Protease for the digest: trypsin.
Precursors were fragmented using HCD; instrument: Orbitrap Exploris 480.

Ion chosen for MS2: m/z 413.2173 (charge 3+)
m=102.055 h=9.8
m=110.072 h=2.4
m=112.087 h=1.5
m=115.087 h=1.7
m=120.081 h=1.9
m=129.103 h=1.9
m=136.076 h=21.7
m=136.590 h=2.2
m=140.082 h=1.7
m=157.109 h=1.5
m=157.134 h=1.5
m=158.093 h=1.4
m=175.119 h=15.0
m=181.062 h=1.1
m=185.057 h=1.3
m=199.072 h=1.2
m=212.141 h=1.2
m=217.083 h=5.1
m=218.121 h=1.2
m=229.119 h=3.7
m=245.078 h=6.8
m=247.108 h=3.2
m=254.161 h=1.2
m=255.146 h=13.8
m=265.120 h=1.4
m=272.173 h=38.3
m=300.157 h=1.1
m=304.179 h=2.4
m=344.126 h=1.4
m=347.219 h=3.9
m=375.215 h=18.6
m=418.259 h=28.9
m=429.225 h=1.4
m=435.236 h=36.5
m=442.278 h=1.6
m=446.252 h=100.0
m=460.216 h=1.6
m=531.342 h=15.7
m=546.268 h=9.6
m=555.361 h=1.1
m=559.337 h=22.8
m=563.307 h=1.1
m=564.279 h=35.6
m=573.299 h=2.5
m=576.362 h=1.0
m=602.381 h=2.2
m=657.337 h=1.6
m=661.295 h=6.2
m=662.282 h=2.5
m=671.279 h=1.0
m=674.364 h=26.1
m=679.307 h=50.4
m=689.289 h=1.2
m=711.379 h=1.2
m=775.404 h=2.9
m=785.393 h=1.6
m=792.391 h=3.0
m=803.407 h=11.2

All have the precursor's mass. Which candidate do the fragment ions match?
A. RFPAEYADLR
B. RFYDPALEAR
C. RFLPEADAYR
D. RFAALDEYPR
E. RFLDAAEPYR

Answer: D

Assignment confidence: confident
Ions assigned: [(102.055, "immonium E"), (112.087, "immonium R-NH3"), (120.081, "immonium F"), (136.076, "immonium Y"), (136.590, "y2(2+)"), (157.109, "y1-H2O"), (158.093, "y1-NH3"), (175.119, "y1"), (217.083, "internal DE-CO"), (218.121, "y3(2+)"), (229.119, "internal LD"), (245.078, "internal DE"), (254.161, "y2-H2O"), (255.146, "y2-NH3"), (272.173, "y2"), (300.157, "internal ALD"), (304.179, "b2"), (347.219, "a3"), (375.215, "b3"), (418.259, "a4"), (429.225, "b4-NH3"), (435.236, "y3"), (446.252, "b4"), (531.342, "a5"), (546.268, "y4-H2O"), (559.337, "b5"), (564.279, "y4"), (657.337, "b6-NH3"), (661.295, "y5-H2O"), (662.282, "y5-NH3"), (674.364, "b6"), (679.307, "y5"), (785.393, "b7-H2O"), (792.391, "y6"), (803.407, "b7")]